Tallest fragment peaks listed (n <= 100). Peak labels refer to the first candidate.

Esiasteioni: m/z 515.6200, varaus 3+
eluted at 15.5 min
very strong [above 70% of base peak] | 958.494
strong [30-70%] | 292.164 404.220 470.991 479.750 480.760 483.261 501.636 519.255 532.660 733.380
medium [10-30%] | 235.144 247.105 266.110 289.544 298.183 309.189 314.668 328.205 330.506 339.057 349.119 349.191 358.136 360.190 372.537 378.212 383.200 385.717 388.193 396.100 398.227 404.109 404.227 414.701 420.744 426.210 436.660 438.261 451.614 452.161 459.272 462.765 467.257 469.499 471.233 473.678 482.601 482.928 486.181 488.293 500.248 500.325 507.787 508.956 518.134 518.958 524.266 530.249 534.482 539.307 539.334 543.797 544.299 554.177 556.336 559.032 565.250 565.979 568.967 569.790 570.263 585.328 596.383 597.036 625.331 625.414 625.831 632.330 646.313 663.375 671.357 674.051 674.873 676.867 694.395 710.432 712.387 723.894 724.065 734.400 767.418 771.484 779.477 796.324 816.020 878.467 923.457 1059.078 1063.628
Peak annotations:
404.227	y3 +TQR
519.255	y4 +D
632.330	y5 +L
733.380	y6 +T
958.494	y8 +PQ
479.750	y8 2+
543.797	y9 2+ +K
625.331	y10 2+ +Y
674.873	y11 2+ +V
471.233	y8-NH3 2+
398.227	b7-NH3 2+
676.867	b12-H2O 2+
625.831	y10 2+ M+1
Match: VPVYKPQTLDTQR [0.99]
Modified residues: none; Formula: C69H113N19O21; Theoretical neutral mass: 1543.8358 Da; Share of listed intensity explained: 20%; Cleavages seen: 8 of 12; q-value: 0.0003; Protein match: Choline dehydrogenase, mitochondrial (Chdh, Q8BJ64); Observed mass: 1543.838 Da

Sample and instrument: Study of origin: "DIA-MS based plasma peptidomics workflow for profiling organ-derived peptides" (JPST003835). Sample from Mus musculus. The spectra come from peptides that were not subjected to protease digestion. The measurements were made on timsTOF HT.